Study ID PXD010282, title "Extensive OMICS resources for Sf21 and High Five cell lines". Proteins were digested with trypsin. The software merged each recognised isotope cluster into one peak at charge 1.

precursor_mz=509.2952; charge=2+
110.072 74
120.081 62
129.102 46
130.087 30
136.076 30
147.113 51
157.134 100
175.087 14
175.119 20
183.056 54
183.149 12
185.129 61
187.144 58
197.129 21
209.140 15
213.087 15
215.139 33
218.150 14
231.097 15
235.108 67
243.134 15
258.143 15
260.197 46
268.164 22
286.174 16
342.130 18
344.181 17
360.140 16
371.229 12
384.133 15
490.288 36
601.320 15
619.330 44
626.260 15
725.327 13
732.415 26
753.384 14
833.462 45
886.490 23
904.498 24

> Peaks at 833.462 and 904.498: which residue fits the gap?
The separation is 71.036, consistent with alanine (A) at residue mass 71.037.

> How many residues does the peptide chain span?
The peptide is 9 residues long.

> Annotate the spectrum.
a2+ (157.134), b2+ (185.129), int(TL-CO) (187.144), y1+ (147.113), y1-H2O+ (129.102), y2+ (260.197), y7+ (833.462), y5+ (619.330), y4+ (490.288), int(TL) (215.139), y1-NH3+ (130.087), y6+ (732.415), y8+ (904.498), y8-H2O+ (886.490), b3-H2O+ (268.164), int(TL-H2O) (197.129), int(ETE-H2O) (342.130), int(TLE) (344.181), b3+ (286.174), int(ETE) (360.140), y5-H2O+ (601.320), int(LE) (243.134), int(ET) (231.097), int(ET-H2O) (213.087), y3-H2O+ (371.229)

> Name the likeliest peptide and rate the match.
1) LATLETEIK [0.99]

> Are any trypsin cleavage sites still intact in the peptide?
No missed sites.

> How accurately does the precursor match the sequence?
Theoretical m/z 509.2950; mass error +0.5 ppm.

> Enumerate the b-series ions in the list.
b2 and b3.